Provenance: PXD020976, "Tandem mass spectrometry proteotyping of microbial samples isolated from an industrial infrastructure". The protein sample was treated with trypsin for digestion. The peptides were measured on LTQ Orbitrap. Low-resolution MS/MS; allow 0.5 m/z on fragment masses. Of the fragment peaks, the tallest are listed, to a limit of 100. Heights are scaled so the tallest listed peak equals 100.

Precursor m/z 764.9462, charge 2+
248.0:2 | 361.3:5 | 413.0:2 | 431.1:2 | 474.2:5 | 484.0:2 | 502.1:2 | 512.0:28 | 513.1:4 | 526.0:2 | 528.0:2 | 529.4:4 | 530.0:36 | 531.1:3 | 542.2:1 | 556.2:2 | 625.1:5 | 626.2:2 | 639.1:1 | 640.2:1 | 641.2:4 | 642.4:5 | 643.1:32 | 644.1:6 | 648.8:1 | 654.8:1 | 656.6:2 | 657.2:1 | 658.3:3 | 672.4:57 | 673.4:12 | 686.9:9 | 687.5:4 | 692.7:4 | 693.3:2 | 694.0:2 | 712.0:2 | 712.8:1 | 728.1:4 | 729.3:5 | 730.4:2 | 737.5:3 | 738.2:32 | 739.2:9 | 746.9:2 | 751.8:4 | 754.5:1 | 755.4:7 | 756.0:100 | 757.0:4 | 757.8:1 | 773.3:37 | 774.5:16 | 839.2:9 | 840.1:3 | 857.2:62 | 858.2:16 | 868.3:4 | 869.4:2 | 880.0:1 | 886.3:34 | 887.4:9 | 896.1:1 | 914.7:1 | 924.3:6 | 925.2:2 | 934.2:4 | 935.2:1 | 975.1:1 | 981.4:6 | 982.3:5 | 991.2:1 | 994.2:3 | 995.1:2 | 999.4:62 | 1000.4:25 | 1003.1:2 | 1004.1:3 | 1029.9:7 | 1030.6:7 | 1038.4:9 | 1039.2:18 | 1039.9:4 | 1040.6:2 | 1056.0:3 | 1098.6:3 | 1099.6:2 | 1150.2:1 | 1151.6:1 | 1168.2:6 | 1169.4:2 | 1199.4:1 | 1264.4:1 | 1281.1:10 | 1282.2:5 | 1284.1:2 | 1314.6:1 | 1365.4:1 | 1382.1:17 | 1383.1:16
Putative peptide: DVDTVLLTPTLLTK - 99%
Modified residues: none; Calculated monoisotopic mass: 1527.8760 Da; Error: +1.2 ppm; Explained intensity: 73%; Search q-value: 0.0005; Source protein: D-xylose-binding periplasmic protein (xylF, A0A1C0XEN6); Residues: 302-315; Observed mass: 1527.878 Da; Residues whose order the peaks leave open: D1-T4, P9-T10, L11-K14
Labelled peaks: 413.0 = b4-H2O, 431.1 = b4, 474.2 = y4, 512.0 = b5-H2O, 513.1 = b5-H2O+i, 530.0 = b5, 531.1 = b5+i, 625.1 = b6-H2O, 626.2 = b6-H2O+i, 643.1 = b6, 644.1 = b6+i, 672.4 = y6, 673.4 = y6+i, 738.2 = b7-H2O, 739.2 = b7-H2O+i, 755.4 = y7-H2O, 756.0 = precursor-H2O^2, 773.3 = y7, 774.5 = y7+i, 839.2 = b8-H2O, 840.1 = b8-H2O+i, 857.2 = b8, 858.2 = b8+i, 868.3 = y8-H2O, 886.3 = y8, 887.4 = y8+i, 981.4 = y9-H2O, 999.4 = y9, 1000.4 = y9+i, 1098.6 = y10, 1099.6 = y10+i